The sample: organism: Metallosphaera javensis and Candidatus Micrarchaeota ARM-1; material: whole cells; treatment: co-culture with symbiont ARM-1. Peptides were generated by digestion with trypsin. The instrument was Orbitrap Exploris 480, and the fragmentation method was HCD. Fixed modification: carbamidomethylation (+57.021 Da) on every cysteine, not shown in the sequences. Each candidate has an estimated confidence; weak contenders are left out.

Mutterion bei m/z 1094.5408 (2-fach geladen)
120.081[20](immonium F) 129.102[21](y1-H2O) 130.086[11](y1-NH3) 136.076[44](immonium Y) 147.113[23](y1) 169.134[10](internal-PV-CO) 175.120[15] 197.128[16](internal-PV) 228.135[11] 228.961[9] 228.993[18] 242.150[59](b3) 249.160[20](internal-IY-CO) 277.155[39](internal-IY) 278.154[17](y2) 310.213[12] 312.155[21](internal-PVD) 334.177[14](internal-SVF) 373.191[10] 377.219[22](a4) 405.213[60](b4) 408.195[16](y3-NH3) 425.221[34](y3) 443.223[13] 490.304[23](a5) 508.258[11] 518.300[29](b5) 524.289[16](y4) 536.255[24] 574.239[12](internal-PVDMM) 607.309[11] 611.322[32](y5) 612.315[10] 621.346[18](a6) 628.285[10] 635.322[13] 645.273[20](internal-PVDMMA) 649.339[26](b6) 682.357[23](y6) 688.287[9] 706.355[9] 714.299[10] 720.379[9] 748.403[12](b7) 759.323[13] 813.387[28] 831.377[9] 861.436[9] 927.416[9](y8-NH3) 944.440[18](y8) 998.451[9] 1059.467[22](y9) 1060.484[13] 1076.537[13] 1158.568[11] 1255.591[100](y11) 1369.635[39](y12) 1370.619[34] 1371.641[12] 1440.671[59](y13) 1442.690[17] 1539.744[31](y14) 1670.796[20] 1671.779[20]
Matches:
1) GAIYLMVANPVDMMASVFMK (prob. 99%)
Molecular formula: C98H158N22O26S4 | Monoisotopic mass: 2187.0600 Da | Precursor mass error: +3.2 ppm | Explained intensity: 70% | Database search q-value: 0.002 | Observed mass: 2187.067 Da | Peptide ends: one end was not made by the enzyme | Order not shown by the fragments: G1-I3, P10-V11